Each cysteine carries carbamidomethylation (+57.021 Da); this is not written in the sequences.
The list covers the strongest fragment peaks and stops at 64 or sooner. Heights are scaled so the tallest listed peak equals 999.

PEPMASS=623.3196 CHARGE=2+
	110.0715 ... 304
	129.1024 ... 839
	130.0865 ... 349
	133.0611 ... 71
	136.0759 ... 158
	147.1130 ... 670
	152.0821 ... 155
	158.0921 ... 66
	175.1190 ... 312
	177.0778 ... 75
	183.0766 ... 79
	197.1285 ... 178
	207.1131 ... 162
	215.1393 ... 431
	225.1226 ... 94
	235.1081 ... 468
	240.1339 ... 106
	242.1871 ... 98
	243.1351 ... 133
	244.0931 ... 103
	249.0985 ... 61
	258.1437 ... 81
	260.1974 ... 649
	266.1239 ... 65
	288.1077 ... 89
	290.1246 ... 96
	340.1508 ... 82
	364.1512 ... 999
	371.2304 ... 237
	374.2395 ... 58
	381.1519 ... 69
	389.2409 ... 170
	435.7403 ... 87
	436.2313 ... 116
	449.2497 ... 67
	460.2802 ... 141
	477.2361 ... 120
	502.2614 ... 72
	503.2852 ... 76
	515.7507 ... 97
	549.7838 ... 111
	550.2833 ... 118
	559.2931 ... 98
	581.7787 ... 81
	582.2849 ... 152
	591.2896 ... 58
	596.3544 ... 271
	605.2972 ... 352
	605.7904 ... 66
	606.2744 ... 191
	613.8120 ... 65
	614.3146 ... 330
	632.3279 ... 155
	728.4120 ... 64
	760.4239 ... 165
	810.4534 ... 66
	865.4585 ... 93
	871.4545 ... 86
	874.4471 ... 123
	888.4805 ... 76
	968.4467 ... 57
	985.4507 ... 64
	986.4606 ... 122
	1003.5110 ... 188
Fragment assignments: y1-H2O+ (129.1024), y1-NH3+ (130.0865), y1+ (147.1130), a2+ (215.1393), b2-H2O+ (225.1226), y2-H2O+ (242.1871), b2+ (243.1351), y2+ (260.1974), b3-H2O+ (340.1508), y3+ (374.2395), y7-H2O++ (435.7403), y7-NH3++ (436.2313), y8++ (502.2614), y4+ (503.2852), y9-NH3++ (550.2833), b5+ (614.3146), y5+ (632.3279), y6+ (760.4239), y7-NH3+ (871.4545), y7+ (888.4805), b8-H2O+ (968.4467), b8+ (986.4606), y8+ (1003.5110)
Suggested sequence: ELDQKEENIK
Assignment confidence: high, 99%
PTMs: none
Theoretical neutral mass: 1244.6248 Da
Mass error: -0.2 ppm
Matched intensity: 44%
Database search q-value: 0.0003
Organism: Homo sapiens
Measured neutral mass: 1244.625 Da

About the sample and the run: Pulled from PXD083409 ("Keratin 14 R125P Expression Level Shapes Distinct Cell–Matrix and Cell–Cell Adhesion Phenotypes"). Biological source: Homo sapiens. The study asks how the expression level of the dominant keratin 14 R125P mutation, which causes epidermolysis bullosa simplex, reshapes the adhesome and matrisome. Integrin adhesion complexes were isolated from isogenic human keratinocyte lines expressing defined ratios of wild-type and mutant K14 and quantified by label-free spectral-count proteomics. Sample details: material: integrin adhesion complexes from keratinocytes; time: 72 h culture; extract: DTBP-crosslinked integrin adhesion complex isolation, in-gel trypsin digestion. Digestion enzyme: trypsin. Analysis was carried out on Q Exactive HF.